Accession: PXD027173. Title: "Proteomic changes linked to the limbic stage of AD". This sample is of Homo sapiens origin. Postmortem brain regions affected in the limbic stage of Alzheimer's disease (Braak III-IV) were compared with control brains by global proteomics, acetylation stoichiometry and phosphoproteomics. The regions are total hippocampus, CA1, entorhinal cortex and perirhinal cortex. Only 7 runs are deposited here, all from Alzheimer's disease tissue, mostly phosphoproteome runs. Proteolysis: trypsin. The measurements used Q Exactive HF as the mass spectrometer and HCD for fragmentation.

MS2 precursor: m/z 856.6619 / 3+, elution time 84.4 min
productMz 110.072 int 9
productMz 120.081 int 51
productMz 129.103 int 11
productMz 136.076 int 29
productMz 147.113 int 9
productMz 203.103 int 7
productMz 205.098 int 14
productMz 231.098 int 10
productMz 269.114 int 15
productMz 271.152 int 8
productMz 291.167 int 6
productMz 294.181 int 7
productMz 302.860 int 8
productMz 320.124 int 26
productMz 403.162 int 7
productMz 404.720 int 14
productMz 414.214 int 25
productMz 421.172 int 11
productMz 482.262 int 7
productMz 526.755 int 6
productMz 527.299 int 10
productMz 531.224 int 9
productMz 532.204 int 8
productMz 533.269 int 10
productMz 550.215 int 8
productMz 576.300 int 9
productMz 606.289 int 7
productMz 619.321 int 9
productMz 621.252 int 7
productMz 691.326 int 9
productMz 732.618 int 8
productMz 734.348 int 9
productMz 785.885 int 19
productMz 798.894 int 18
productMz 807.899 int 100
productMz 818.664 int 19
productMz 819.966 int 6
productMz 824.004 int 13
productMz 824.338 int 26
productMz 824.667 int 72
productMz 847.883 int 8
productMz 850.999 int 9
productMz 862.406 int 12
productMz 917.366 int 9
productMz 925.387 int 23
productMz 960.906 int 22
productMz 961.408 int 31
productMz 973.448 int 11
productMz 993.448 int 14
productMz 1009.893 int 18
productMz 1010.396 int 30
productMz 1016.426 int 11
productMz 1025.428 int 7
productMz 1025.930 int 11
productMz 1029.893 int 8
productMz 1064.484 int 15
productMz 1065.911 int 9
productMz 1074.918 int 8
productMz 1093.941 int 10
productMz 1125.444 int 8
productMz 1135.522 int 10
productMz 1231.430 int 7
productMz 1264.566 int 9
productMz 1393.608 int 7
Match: FGDTEADSS[Phospho]NAEEAAMQDHSTFK - moderate or FGDTEADS[Phospho]SNAEEAAMQDHSTFK - very weak
Same sequence; the site is what is uncertain.
Source protein: DmX-like protein 2 (DMXL2, Q8TDJ6); Residues: 1280-1302; Taxon: Homo sapiens
Marked peaks, taking the likeliest candidate: imm(H) at 110.072 | imm(F) at 120.081 | y1-H2O at 129.103 | y1 at 147.113 | b2 at 205.098 | y2 at 294.181 | b3 at 320.124 | b4-H2O at 403.162 | b4 at 421.172 | y4 at 482.262 | b5-H2O at 532.204 | b5 at 550.215 | y5 at 619.321 | b6 at 621.252 | y6 at 734.348 | p-H3PO4(3+) at 824.004 | p-H3PO4(3+) iso1 at 824.338 | p-H3PO4(3+) iso2 at 824.667 | p-NH3(3+) at 850.999 | y7 at 862.406 | y17-H3PO4(2+) at 925.387 | y18-H3PO4(2+) at 960.906 | y18-H3PO4(2+) iso1 at 961.408 | y8 at 993.448 | y18(2+) at 1009.893 | y18(2+) iso1 at 1010.396 | y19-H3PO4(2+) at 1025.428 | y19-H3PO4(2+) iso1 at 1025.930 | y9 at 1064.484 | y19-NH3(2+) at 1065.911 | y10 at 1135.522 | y11 at 1264.566 | y12 at 1393.608